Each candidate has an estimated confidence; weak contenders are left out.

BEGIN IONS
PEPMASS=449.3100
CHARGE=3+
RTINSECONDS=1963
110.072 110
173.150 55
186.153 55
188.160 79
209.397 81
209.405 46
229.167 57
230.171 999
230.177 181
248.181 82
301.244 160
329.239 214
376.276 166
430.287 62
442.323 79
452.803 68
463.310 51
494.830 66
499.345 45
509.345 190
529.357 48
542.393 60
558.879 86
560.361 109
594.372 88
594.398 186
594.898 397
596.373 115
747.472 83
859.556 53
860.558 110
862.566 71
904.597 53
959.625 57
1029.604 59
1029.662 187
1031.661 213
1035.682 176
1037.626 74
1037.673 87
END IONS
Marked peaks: 376.28 y1 | 904.60 y5 | 452.80 y5++ | 509.35 y6++ | 329.24 b1 | 442.32 b2 | 499.35 b3 | 301.24 a1 | 230.17 intact tag
Proposed peptide: [+229.1629]-VIGK[+229.1629]GGK[+229.1629] (fairly high)
PTMs: a TMT 6/10/11-plex tag on the N-terminus, a TMT 6/10/11-plex tag on K4 and a TMT 6/10/11-plex tag on K7
Molecular formula: C53[13C]12H115N12[15N]3O14
Calculated mass: 1344.9062 Da
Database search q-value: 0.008

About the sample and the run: This one is from Homo sapiens. Recorded for this sample: run type: fraction series; material: cells; fraction: 8. Proteins were proteolysed with trypsin. Acquired on Q Exactive HF with HCD.